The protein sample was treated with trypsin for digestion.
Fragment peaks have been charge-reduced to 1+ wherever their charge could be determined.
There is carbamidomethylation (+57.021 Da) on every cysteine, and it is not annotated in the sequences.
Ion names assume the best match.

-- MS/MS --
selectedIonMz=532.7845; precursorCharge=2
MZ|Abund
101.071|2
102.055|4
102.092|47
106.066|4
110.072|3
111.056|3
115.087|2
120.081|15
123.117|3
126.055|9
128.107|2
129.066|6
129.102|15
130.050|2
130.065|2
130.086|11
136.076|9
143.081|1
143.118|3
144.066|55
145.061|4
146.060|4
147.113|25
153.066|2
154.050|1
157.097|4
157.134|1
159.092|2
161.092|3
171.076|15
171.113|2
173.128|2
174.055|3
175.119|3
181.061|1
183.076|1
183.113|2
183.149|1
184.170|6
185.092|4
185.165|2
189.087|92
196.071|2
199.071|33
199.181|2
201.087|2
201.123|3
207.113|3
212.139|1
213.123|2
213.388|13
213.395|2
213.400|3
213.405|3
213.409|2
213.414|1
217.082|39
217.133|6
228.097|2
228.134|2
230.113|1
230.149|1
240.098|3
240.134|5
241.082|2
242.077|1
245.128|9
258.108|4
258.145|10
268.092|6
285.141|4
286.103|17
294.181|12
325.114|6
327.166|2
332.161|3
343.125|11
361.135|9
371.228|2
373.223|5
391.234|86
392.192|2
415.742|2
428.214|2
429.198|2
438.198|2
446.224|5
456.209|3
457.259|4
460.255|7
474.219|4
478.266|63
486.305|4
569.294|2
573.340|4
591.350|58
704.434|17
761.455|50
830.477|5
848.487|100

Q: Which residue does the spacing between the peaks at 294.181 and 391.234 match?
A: A residue mass of 97.053, that of proline (P), matches the observed gap of 97.053.

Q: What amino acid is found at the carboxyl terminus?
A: Lysine (K)

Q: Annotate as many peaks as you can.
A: 147.113 = y1 | 294.181 = y2 | 391.234 = y3 | 478.266 = y4 | 591.350 = y5 | 704.434 = y6 | 761.455 = y7 | 848.487 = y8 | 217.082 = b2 | 361.135 = b4 | 474.219 = b5 | 129.102 = y1-18 | 130.086 = y1-17 | 373.223 = y3-18 | 460.255 = y4-18 | 573.340 = y5-18 | 830.477 = y8-18 | 415.742 = y8-18^2 | 199.071 = b2-18 | 286.103 = b3-18 | 343.125 = b4-18 | 456.209 = b5-18 | 569.294 = b6-18 | 189.087 = a2 | 446.224 = a5 | 143.118 = int(GL-28) | 145.061 = int(SG) | 157.097 = int(SP-28) | 171.113 = int(GL) | 173.128 = int(LS-28) | 183.113 = int(LS-18) | 185.092 = int(SP) | 201.123 = int(LS) | 217.133 = int(PF-28) | 240.134 = int(SGL-18) | 245.128 = int(PF) | 258.145 = int(SGL) | 332.161 = int(SPF) | 371.228 = int(SGLL) | 120.081 = immonium F

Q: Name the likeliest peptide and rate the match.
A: DTSGLLSPFK - 99%

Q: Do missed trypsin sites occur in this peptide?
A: No missed cleavages.